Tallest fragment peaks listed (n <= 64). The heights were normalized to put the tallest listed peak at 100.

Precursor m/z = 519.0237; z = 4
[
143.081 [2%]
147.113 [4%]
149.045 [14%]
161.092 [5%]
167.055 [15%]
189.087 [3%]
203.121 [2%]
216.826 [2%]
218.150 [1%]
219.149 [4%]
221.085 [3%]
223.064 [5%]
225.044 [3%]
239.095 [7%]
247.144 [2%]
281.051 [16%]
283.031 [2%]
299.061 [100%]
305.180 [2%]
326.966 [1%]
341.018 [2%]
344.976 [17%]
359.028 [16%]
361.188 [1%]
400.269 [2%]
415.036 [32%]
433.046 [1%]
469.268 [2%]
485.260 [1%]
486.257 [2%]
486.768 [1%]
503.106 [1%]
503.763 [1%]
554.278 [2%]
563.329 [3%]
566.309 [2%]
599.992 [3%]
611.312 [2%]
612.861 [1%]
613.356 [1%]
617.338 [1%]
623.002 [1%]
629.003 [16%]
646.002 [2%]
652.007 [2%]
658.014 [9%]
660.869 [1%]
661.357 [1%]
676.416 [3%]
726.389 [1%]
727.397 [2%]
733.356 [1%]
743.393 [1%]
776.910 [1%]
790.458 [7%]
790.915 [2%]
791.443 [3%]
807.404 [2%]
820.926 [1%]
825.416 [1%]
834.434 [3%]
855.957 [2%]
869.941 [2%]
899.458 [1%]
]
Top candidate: TSSTSRPASLPRVPAMESAK, 0.90
PTMs: none; Molecular formula: C86H149N27O30S; Error: -1.3 ppm; Bonds covered: 9 of 19; Organism: Mus musculus; Precursor neutral mass: 2072.066 Da; Residues the ladder does not order: S5-R6, P7-V13, P14-E17
Assigned peaks: 147.113 y1 +K, 218.150 y2 +A, 305.180 y3 +S, 733.356 y7, 727.397 y14++, 566.309 y16+++ +SR, 599.992 y17+++ +T, 629.003 y18+++ +S, 658.014 y19+++ +S, 189.087 b2 +TS, 486.257 y9-NH3++, 161.092 a2

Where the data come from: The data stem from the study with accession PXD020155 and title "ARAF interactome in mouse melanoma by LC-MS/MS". Material from Mus musculus was analysed. Conditions of this sample: strain: NRAS-mutated mouse melanoma cells; material: cultured melanoma cells; medium: HAM F-12 with 10% fetal bovine serum; extract: anti-ARAF immunoprecipitation, on-bead tryptic digest. The protease here was trypsin. Run on Q Exactive HF-X, fragmented with HCD.